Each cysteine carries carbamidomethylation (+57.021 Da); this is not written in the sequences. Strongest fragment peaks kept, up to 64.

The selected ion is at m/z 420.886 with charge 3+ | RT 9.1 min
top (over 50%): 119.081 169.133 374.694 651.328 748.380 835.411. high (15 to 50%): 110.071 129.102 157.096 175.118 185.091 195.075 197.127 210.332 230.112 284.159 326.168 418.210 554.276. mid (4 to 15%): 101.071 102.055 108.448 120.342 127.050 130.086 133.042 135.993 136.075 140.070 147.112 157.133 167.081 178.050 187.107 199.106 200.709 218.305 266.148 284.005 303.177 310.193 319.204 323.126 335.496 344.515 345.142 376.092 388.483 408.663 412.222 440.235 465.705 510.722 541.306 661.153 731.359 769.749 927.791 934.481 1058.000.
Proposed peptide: TQPVSPPGGHQR - 99%
Modifications: none | Formula: C53H85N19O17 | Cleavages seen: 9 of 11 | Neutral mass: 1259.636 Da | Order not shown by the fragments: T1-Q2
Peak annotations:
175.118,y1
303.177,y2
440.235,y3
554.276,y5
651.328,y6
326.168,y6^2
748.380,y7
374.694,y7^2
835.411,y8
418.210,y8^2
934.481,y9
344.515,y10^3
230.112,b2
731.359,y7-NH3
157.096,int. SP-CO
167.081,int. SP-H2O
169.133,int. PV-CO
185.091,int. SP
187.107,int. VS
197.127,int. PV
266.148,int. PVS-H2O
284.159,int. PVS
101.071,immonium Q
110.071,immonium H

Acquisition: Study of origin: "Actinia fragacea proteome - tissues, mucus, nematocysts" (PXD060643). The biological material was derived from Actinia fragacea. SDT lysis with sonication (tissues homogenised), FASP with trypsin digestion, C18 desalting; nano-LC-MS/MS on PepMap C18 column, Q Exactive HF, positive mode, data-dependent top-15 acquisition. Recorded for this sample: extract: SDT buffer protein extract, trypsin digest. Digestion of the proteins employed trypsin. Acquisition instrument: Q Exactive HF.